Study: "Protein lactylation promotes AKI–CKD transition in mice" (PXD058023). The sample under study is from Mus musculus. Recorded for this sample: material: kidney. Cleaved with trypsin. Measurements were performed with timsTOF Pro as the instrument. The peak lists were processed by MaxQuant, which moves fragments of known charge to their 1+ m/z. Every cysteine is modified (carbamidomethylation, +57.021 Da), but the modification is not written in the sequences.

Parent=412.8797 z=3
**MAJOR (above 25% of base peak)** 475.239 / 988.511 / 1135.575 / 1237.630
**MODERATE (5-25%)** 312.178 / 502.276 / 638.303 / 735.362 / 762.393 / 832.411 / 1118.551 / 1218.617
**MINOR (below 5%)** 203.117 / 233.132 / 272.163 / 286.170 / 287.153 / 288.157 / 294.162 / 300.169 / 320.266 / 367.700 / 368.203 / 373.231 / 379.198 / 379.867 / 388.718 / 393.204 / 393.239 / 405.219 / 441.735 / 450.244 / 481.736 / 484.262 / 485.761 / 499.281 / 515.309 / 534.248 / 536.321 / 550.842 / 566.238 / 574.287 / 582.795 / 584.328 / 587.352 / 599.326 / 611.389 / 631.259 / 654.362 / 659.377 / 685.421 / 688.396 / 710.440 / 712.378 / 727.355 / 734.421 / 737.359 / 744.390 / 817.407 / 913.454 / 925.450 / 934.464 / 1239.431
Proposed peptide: TFRPPYYHR
P(correct): 99%
PTMs: none | Molecular formula: C59H81N17O13 | Calculated monoisotopic mass: 1235.6200 Da | Cleavages seen: 7 of 8 | Source protein: Homogentisate 1,2-dioxygenase (Hgd, O09173) | Protein positions: 328-336 | Protein's organism: Mus musculus | Stretches of unproven order: H8-R9
Fragment ions:
b3^2	203.117
b5^2	300.169
y2	312.178
y8^3	379.198
b3	405.219
y3	475.239
b4-H2O	484.262
b4	502.276
b5	599.326
y4	638.303
y5	735.362
b6-H2O	744.390
b6	762.393
y6	832.411
b7	925.450
y7	988.511
y8-NH3	1118.551
y8	1135.575